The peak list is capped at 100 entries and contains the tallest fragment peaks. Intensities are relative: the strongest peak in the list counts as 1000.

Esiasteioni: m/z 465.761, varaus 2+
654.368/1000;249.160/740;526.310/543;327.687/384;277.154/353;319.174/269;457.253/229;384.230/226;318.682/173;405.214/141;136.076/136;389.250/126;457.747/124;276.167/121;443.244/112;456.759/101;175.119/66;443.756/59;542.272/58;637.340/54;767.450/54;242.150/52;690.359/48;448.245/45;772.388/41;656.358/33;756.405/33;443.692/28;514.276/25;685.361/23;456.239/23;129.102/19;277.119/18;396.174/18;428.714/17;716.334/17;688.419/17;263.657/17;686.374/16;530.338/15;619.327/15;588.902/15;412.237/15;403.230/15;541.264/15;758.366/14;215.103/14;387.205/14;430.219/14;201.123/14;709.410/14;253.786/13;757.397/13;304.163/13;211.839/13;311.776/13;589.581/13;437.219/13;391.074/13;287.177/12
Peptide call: YIQHLTR [confident, 99%]
Modifications: none
Chemical formula: C42H67N13O11
Calculated monoisotopic mass: 929.5083 Da
Intensity explained: 84%
Bonds covered: 6 of 6
Precursor neutral mass: 929.507 Da
Peak identities: {"Y immonium": 136.08, "y1": 175.12, "internal IQ": 242.15, "a2": 249.16, "y4(2+)": 263.66, "y2": 276.17, "b2": 277.15, "y5-H2O(2+)": 318.68, "b5-H2O(2+)": 319.17, "y5(2+)": 327.69, "y6(2+)": 384.23, "b3-H2O": 387.21, "y3": 389.25, "b3": 405.21, "p-H2O(2+)": 456.76, "p-NH3(2+)": 457.25, "a4": 514.28, "y4": 526.31, "b4": 542.27, "b5-H2O": 637.34, "y5": 654.37, "b6": 756.41, "y6": 767.45}

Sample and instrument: Experimental condition: run type: standard. The fragments were produced by HCD. Material: synthetic peptides.